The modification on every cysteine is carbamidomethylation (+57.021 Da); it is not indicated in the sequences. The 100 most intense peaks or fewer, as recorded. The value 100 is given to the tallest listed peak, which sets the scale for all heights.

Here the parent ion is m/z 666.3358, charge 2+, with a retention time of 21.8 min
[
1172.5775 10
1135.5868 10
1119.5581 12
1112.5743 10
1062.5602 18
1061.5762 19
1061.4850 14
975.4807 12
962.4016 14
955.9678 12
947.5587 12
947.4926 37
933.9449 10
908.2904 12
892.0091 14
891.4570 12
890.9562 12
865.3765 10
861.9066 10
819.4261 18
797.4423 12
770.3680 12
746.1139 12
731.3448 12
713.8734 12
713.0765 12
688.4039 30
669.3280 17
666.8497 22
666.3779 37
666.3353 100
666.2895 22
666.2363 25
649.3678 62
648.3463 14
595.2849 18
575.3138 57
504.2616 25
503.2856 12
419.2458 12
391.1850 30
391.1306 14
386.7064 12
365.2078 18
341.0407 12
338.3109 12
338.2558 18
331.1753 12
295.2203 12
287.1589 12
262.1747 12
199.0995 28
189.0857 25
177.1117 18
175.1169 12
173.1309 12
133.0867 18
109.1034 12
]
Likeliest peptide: AAQNQMLALESR (very high, 99%)
PTMs: none
Chemical formula: C54H94N18O19S
Calculated monoisotopic mass: 1330.6663 Da
Source protein: Gamma-glutamyltranspeptidase (T265_09223, A0A075A5Q4)
Residues: 520-531
Observed mass: 1330.657 Da
Order taken from the database: E10-S11
Peaks accounted for:
- 175.1169: y1
- 391.1850: y3
- 504.2616: y4
- 575.3138: y5
- 688.4039: y6
- 819.4261: y7
- 947.4926: y8
- 1061.5762: y9
- 595.2849: y10^2+
- 1172.5775: y10-NH3
- 666.3353: p^2+

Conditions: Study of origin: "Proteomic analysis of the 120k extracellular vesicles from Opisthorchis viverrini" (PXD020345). The biological material was derived from Opisthorchis viverrini. Recorded for this sample: material: 120k extracellular vesicles from adult worm excretory/secretory products; medium: RPMI 1640 with 1% glucose; extract: intravesicular cargo proteins (sonication release); fraction: gel slice 1. Proteolysis: trypsin. The instrument was TripleTOF 6600.